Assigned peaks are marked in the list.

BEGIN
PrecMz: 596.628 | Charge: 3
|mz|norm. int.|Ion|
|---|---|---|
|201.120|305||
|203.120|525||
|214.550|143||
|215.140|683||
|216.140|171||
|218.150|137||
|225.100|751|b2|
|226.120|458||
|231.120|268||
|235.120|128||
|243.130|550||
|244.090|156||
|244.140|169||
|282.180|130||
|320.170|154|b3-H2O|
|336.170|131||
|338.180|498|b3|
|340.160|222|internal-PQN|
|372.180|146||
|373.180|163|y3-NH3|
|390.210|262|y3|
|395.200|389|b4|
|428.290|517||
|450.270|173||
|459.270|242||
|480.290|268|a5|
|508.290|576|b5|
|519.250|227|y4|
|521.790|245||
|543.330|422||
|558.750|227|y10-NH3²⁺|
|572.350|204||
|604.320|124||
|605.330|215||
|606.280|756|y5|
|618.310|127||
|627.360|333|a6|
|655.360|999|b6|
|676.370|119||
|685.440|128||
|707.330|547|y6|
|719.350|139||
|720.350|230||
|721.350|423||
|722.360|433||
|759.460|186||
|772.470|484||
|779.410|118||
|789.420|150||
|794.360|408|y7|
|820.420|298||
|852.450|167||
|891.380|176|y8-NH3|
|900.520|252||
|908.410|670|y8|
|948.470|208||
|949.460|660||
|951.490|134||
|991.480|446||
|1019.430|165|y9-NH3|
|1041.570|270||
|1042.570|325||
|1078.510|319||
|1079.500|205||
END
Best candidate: SHLGIFPQNSTSETNR - confident
Molecular formula: C75H118N24O27
Monoisotopic mass: 1786.8598 Da
Explained intensity: 39%
Backbone bonds with an ion: 11 of 15
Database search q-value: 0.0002
Protein: Peptidyl-tRNA hydrolase 2, mitochondrial (Ptrh2, F6S1A7)

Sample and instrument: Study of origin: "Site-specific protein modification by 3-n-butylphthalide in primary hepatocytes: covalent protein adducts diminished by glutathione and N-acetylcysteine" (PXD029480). Origin (species): Rattus norvegicus. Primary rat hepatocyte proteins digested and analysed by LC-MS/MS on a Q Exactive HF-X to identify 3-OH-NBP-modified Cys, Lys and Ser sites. Protease used: trypsin. Recorded on Q Exactive HF-X.